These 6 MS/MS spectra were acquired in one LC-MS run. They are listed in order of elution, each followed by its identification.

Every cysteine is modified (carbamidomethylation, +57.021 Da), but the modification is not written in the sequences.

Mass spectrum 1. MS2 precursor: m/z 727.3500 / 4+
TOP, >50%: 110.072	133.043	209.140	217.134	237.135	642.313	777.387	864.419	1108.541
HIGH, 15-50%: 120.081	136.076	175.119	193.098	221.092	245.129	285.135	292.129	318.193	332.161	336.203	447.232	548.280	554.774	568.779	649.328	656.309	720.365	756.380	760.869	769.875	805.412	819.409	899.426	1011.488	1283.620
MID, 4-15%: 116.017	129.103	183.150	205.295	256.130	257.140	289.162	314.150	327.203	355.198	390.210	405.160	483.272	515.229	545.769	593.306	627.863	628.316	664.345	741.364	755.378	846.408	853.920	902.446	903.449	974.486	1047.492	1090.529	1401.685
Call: HVVFTAETHNFPTGVCPFSGATTGTGGR at M+1
Est. probability: 0.90
Calculated mass: 2904.3613 Da
Bonds covered: 19 of 27
Source protein: Phosphoribosylformylglycinamidine synthase (PFAS, O15067)
Residues: 303-330
Measured neutral mass: 2905.371 Da (M+1 peak)
Peak annotations:
- imm(H), 110.07
- imm(F), 120.08
- imm(C(cam)), 133.04
- y1, 175.12
- a2, 209.14
- int. FP-CO, 217.13
- b2, 237.14
- int. FP, 245.13
- int. PTG, 256.13
- y3, 289.16
- int. FSG, 292.13
- int. PFS-H2O, 314.15
- b3-H2O, 318.19
- int. PFS, 332.16
- b3, 336.20
- int. PTGV, 355.20
- y4, 390.21
- int. CPF, 405.16
- y5, 447.23
- b4, 483.27
- int. PTGVC, 515.23
- y12-H2O^2+, 545.77
- y6, 548.28
- y12^2+, 554.77
- b10^2+, 568.78
- b11^2+, 642.31
- y7, 649.33
- y8, 720.37
- b13^2+, 741.36
- b14-H2O^2+, 760.87
- b14^2+, 769.88
- y9, 777.39
- b15^2+, 819.41
- y10-H2O, 846.41
- y10, 864.42
- b16^2+, 899.43
- y11, 1011.49
- y12-H2O, 1090.53
- y12, 1108.54
- b11, 1283.62

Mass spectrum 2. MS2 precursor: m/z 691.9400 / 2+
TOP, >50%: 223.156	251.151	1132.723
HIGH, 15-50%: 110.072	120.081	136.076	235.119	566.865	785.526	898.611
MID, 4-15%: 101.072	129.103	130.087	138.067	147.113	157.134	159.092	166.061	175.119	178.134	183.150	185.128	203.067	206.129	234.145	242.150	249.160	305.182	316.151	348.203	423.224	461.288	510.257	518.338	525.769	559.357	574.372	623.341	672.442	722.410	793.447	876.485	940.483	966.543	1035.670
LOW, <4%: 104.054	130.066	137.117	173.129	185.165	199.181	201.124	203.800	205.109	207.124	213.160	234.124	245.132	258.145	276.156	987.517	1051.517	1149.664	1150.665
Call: HLPHILLGTLLR
Est. probability: 0.90
Calculated mass: 1381.8558 Da
Precursor mass error: +7.0 ppm
Bonds covered: 7 of 11
Source protein: HAUS augmin-like complex subunit 5 (HAUS5, O94927)
Residues: 453-464
Measured neutral mass: 1381.865 Da
Peak annotations:
- imm(H), 110.07
- y1, 175.12
- int. PH-CO, 207.12
- a2, 223.16
- int. PH, 235.12
- b2, 251.15
- b3, 348.20
- int. LPHI, 461.29
- y9^2+, 518.34
- y5, 559.36
- y10^2+, 566.87
- int. PHILL, 574.37
- y6, 672.44
- y7, 785.53
- y8, 898.61
- y9, 1035.67
- y10, 1132.72

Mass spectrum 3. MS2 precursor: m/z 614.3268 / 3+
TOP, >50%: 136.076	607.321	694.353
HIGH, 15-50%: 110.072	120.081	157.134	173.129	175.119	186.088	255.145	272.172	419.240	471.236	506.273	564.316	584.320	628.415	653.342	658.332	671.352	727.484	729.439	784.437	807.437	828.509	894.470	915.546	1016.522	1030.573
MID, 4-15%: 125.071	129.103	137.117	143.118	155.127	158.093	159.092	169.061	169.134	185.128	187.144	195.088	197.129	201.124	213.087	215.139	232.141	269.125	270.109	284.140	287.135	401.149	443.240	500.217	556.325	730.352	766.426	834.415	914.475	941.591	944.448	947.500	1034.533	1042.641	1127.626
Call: IGYHISLYSLSTSFPR
Est. probability: 0.99
Calculated mass: 1839.9519 Da
Precursor mass error: +3.6 ppm
Bonds covered: 12 of 15
Source protein: UBX domain-containing protein 8 (UBXN8, O00124)
Residues: 224-239
Measured neutral mass: 1839.959 Da
Peak annotations:
- imm(H), 110.07
- imm(F), 120.08
- imm(Y), 136.08
- a2, 143.12
- y1-NH3, 158.09
- int. IS-CO, 173.13
- y1, 175.12
- int. IS, 201.12
- y2-NH3, 255.15
- y2, 272.17
- y3, 419.24
- a4, 443.24
- b4, 471.24
- y4, 506.27
- a5, 556.33
- b5, 584.32
- y5, 607.32
- b6-H2O, 653.34
- b6, 671.35
- y6, 694.35
- b7-H2O, 766.43
- b7, 784.44
- y7, 807.44
- y8, 894.47
- b8, 947.50
- b9-H2O, 1016.52
- b9, 1034.53

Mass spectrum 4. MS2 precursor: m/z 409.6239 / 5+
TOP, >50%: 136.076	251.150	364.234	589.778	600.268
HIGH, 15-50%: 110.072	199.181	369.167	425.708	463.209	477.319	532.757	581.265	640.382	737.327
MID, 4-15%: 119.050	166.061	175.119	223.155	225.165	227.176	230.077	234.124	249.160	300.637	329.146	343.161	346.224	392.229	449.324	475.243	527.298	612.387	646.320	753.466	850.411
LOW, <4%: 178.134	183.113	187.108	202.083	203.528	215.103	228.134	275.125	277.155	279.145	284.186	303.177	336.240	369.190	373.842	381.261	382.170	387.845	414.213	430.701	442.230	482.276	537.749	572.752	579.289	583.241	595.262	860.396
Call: LHLIYLINDVLHHCQR
Est. probability: 0.99
Calculated mass: 2043.0836 Da
Precursor mass error: -0.3 ppm
Bonds covered: 14 of 15
Source protein: Calcium homeostasis endoplasmic reticulum protein (CHERP, Q8IWX8)
Residues: 212-227
Measured neutral mass: 2043.083 Da
Peak annotations:
- imm(H), 110.07
- imm(Y), 136.08
- y1, 175.12
- int. DV-CO, 187.11
- int. LI-CO, 199.18
- int. ND-CO, 202.08
- int. DV, 215.10
- a2, 223.16
- int. LI, 227.18
- int. IN, 228.13
- int. ND, 230.08
- int. IY-CO, 249.16
- b2, 251.15
- int. HH, 275.13
- int. IY, 277.16
- y4^2+, 300.64
- y2, 303.18
- int. NDV, 329.15
- a3, 336.24
- int. IND, 343.16
- b3-H2O, 346.22
- b3, 364.23
- y5^2+, 369.17
- y6^2+, 425.71
- int. INDV, 442.23
- a4, 449.32
- y3, 463.21
- y7^2+, 475.24
- b4, 477.32
- int. HLIY, 527.30
- y8^2+, 532.76
- y9-NH3^2+, 581.27
- y4-NH3, 583.24
- y9^2+, 589.78
- y4, 600.27
- a5, 612.39
- b5, 640.38
- y10^2+, 646.32
- y5, 737.33
- b6, 753.47
- y6, 850.41

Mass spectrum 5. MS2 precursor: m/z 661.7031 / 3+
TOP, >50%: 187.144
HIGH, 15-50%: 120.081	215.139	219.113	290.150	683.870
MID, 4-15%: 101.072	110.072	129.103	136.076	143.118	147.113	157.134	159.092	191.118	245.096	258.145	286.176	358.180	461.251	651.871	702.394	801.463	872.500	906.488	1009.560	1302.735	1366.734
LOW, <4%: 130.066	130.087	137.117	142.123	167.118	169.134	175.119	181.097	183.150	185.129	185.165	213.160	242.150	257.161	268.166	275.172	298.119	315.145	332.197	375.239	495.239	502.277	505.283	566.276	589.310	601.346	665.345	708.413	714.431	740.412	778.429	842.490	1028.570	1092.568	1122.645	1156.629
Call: TLAFAIPM(ox)IHAVLQWQK
Est. probability: 0.99
Calculated mass: 1982.0812 Da
Precursor mass error: +3.2 ppm
Bonds covered: 13 of 16
Source protein: ATP-dependent RNA helicase DDX24 (DDX24, Q9GZR7)
Residues: 244-260
Measured neutral mass: 1982.087 Da
Peak annotations:
- imm(Q), 101.07
- imm(H), 110.07
- imm(F), 120.08
- y1-H2O, 129.10
- y1-NH3, 130.09
- y1, 147.11
- int. LA-CO, 157.13
- imm(W), 159.09
- int. LA, 185.13
- int. VL-CO, 185.17
- a2, 187.14
- int. AF-CO, 191.12
- int. VL, 213.16
- b2, 215.14
- int. AF, 219.11
- int. LQ, 242.15
- int. PM(ox), 245.10
- y2-H2O, 257.16
- y2-NH3, 258.15
- b3-H2O, 268.17
- y2, 275.17
- b3, 286.18
- int. AFA, 290.15
- int. QW, 315.15
- int. LAF, 332.20
- int. IPM(ox), 358.18
- y3, 461.25
- int. PM(ox)IH, 495.24
- y8^2+, 505.28
- int. PM(ox)IHA, 566.28
- y4, 589.31
- y11-CH4SO^2+, 651.87
- int. PM(ox)IHAV, 665.35
- y11^2+, 683.87
- y5, 702.39
- y12-CH4SO^2+, 708.41
- y12^2+, 740.41
- y6, 801.46
- y7, 872.50
- y8, 1009.56
- y9, 1122.65
- y11-CH4SO, 1302.74
- y11, 1366.73

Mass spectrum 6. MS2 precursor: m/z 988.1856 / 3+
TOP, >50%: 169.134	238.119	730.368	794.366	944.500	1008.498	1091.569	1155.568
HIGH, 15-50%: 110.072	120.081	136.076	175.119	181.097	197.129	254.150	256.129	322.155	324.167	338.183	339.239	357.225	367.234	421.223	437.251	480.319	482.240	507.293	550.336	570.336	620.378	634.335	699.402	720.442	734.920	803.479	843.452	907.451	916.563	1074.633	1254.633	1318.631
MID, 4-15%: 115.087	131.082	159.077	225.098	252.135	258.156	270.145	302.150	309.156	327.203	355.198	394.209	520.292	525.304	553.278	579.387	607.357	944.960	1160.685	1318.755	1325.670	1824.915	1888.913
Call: GTPVGLIVSHLPFGPTAYFTLCNVVM(ox)R
Est. probability: 0.99
Calculated mass: 2961.5245 Da
Precursor mass error: +3.5 ppm
Bonds covered: 16 of 26
Source protein: U3 small nucleolar ribonucleoprotein protein IMP4 (IMP4, Q96G21)
Residues: 144-170
Measured neutral mass: 2961.535 Da
Peak annotations:
- imm(H), 110.07
- imm(F), 120.08
- a2, 131.08
- imm(Y), 136.08
- b2, 159.08
- int. PV-CO, 169.13
- y1, 175.12
- int. PV, 197.13
- int. SH, 225.10
- b3-H2O, 238.12
- y4-NH3^2+, 252.14
- int. PVG, 254.15
- b3, 256.13
- y2-CH4SO, 258.16
- int. PTA, 270.15
- int. PFG, 302.15
- y5-NH3^2+, 309.16
- y2, 322.16
- int. VSH, 324.17
- a4, 327.20
- int. SHL, 338.18
- b4, 355.20
- y3-CH4SO, 357.23
- int. PVGL, 367.23
- b5-H2O, 394.21
- y3, 421.22
- int. IVSH, 437.25
- int. PVGLI, 480.32
- b6-H2O, 507.29
- y4, 520.29
- b6, 525.30
- y5-CH4SO, 570.34
- int. PVGLIV, 579.39
- b7-H2O, 620.38
- y5, 634.34
- y6-CH4SO, 730.37
- y6, 794.37
- y7-CH4SO, 843.45
- y7, 907.45
- y8-CH4SO, 944.50
- y16^2+, 944.96
- y8, 1008.50
- b11, 1074.63
- y9-CH4SO, 1091.57
- y9, 1155.57
- y10-CH4SO, 1254.63
- y10, 1318.63
- b13, 1318.76
- y11-CH4SO, 1325.67
- y16-CH4SO, 1824.92
- y16, 1888.91

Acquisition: Taxonomy: Homo sapiens. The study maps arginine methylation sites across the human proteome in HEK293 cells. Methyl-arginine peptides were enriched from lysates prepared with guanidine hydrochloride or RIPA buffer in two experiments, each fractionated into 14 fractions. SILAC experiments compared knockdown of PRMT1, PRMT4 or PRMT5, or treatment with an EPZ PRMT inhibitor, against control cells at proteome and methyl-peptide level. Conditions of this sample: strain: HEK293; material: cells; method: SILAC labelling; fraction: 14. Cleaved with trypsin. Peptides were fragmented with HCD.